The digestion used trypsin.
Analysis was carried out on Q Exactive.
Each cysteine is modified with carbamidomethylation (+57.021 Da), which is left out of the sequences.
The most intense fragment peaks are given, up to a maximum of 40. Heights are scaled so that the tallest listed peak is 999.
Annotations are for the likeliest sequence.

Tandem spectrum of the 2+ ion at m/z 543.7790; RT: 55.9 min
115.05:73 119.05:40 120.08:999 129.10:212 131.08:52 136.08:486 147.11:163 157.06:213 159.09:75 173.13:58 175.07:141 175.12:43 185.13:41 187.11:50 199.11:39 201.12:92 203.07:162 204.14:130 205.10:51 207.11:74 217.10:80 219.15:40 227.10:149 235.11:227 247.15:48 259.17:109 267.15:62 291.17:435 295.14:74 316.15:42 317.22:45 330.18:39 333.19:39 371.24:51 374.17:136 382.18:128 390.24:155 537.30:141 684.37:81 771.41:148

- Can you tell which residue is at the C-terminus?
  That is lysine (K).

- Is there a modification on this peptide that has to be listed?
  No, nothing to report.

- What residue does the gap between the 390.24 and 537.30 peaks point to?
  The interval measures 147.06 and matches phenylalanine (F), residue mass 147.07.

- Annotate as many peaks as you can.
  y1 at 147.11 | y2 at 204.14 | y3 at 291.17 | y4 at 390.24 | y5 at 537.30 | y6 at 684.37 | y7 at 771.41 | b2 at 203.07 | b3 at 316.15 | y1-H2O at 129.10 | y2-NH3 at 187.11 | a2 at 175.07 | int LS-CO at 173.13 | int LS at 201.12 | int SF-CO at 207.11 | int SF-H2O at 217.10 | int FV-CO at 219.15 | int SF at 235.11 | int FV at 247.15 | int FF-CO at 267.15 | int FF at 295.14 | int SFF at 382.18 | immonium F at 120.08

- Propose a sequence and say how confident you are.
  SDLSFFVSGK - confident, 99%

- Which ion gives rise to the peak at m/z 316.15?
  That peak, m/z 316.15, is b3: the first 3 residues (SDL), charge 1+.

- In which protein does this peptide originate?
  PilZ domain-containing protein (HMPREF9195_01246, A0AA87NM36, Treponema medium), residues 96 to 105.

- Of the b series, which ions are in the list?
  b2 and b3.